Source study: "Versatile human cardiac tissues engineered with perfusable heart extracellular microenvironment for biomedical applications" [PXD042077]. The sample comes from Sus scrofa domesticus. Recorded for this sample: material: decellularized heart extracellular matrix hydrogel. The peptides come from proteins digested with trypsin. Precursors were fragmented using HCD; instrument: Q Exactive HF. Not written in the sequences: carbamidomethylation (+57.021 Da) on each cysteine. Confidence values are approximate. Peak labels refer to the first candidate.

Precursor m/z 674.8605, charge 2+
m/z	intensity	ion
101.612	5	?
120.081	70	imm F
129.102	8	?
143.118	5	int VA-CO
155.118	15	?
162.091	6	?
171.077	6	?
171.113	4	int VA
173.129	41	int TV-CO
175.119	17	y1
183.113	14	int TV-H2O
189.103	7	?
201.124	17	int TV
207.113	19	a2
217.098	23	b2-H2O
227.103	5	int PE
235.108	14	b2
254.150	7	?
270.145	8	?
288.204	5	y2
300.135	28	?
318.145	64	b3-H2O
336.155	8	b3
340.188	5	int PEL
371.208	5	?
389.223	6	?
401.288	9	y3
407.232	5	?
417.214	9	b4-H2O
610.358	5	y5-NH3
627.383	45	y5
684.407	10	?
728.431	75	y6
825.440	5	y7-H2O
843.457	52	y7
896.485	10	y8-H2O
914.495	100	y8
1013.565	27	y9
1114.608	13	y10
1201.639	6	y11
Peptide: FSTVADTPELLR
Estimated confidence: 0.99
Not ruled out: none close
PTMs: none
Elemental formula: C60H97N15O20
Precursor error: +2.2 ppm
Explained intensity: 85%
Order taken from the database: P8-E9